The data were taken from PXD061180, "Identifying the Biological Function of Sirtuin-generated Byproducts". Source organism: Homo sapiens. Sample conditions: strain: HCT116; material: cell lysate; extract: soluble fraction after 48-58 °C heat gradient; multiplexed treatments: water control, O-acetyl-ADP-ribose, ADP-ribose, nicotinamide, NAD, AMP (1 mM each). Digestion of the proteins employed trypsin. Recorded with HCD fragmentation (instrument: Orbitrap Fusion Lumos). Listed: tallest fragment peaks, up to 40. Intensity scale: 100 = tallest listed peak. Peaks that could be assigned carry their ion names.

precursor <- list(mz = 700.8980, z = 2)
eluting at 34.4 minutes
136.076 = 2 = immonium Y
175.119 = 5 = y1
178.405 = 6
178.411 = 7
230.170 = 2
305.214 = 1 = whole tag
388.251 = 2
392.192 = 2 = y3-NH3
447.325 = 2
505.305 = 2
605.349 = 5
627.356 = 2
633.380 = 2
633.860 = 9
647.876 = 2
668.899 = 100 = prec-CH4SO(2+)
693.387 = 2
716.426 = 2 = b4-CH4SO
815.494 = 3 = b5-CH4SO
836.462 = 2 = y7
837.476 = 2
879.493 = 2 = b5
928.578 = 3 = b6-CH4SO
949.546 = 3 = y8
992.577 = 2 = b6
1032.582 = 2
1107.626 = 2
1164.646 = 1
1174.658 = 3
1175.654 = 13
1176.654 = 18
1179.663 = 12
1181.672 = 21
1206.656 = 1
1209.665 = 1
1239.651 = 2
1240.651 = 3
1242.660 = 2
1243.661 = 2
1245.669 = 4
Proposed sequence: (+304.21)-M(+15.99)LNTVLYAR
How sure: 90%
Mods: a TMTpro tag on the N-terminus and oxidation on M1
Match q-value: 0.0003
Protein match: Protein arginine N-methyltransferase 1 (PRMT1, Q99873)
Location: 173-181
Cleavage: one end was not made by the enzyme